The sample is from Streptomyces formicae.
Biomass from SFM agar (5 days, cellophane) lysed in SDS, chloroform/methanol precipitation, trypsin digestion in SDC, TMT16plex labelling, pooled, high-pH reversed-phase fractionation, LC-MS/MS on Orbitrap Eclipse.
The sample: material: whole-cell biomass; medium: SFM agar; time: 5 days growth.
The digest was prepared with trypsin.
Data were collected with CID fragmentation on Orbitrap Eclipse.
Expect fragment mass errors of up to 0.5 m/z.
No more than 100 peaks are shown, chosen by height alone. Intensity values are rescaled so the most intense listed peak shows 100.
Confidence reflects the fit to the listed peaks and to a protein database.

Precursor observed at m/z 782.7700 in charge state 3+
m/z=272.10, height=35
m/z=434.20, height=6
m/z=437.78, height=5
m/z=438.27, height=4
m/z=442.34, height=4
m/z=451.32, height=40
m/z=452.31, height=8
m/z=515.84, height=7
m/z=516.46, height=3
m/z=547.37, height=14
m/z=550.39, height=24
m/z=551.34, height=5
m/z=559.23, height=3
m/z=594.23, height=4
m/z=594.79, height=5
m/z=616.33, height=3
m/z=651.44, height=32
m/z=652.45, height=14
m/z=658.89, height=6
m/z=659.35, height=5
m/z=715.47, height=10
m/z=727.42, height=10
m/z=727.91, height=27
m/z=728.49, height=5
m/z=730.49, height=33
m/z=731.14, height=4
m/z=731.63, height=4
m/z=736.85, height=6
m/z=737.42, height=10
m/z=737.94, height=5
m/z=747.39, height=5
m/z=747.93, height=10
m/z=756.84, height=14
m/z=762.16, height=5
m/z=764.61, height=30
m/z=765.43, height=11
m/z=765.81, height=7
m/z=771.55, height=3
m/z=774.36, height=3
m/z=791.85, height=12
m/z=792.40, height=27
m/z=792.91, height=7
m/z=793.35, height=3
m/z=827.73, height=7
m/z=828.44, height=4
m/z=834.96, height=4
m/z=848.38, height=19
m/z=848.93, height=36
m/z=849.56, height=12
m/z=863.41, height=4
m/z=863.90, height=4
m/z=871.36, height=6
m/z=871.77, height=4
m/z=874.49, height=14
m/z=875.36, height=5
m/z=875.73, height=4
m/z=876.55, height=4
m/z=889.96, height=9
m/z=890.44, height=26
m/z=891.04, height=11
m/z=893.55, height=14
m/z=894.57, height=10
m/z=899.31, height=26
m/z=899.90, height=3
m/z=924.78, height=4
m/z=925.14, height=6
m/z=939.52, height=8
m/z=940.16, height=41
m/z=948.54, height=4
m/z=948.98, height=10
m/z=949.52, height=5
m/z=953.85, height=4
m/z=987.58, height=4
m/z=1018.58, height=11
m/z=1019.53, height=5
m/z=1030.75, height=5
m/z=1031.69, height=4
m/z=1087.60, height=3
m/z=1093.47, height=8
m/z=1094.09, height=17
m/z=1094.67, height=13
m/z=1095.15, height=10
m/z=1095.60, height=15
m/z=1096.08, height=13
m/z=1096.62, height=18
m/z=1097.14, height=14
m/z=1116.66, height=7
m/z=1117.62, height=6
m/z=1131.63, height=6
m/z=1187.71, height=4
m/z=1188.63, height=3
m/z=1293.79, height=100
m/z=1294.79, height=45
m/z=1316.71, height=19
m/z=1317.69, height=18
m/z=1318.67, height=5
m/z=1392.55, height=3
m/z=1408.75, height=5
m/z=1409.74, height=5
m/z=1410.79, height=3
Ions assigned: 451.32 [y1 +K(+304.21)]; 550.39 [y2 +V]; 651.44 [y3 +T]; 764.61 [y4 +L]; 893.55 [y5 +E]; 1030.75 [y6 +H]; 515.84 [y6++]; 736.85 [y10++]; 442.34 [b1 +(+304.21)-H]; 874.49 [b5]; 437.78 [b5++]; 987.58 [b6 +I]; 1116.66 [b7 +E]; 1187.71 [b8 +A]; 1316.71 [b9 +E]; 658.89 [b9++]; 727.42 [b10++ +H]; 791.85 [b11++ +E]; 848.93 [b12++ +L]; 899.31 [b13++ +T]; 948.98 [b14++ +V]; 889.96 [b13-H2O++]; 939.52 [b14-H2O++]; 452.31 [y1 13C]; 551.34 [y2 13C]; 652.45 [y3 13C]; 765.43 [y4 13C]; 875.36 [b5 13C]; 1117.62 [b7 13C]; 1188.63 [b8 13C]; 1317.69 [b9 13C]
Proposed peptide: (+304.21)-HVFADIEAEHELTVK(+304.21) (confidence 99%)
Modifications: a TMTpro tag on the N-terminus and a TMTpro tag on K15; Chemical formula: C94[13C]14H170N22[15N]4O31; Monoisotopic mass: 2345.2876 Da; Precursor error: +0.2 ppm; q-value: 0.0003; Protein: Phosphoenolpyruvate carboxylase (ppc, A0A291Q9V6); Residues: 827-841; Measured neutral mass: 2345.288 Da; Order not fixed by the main ion series: V2-D5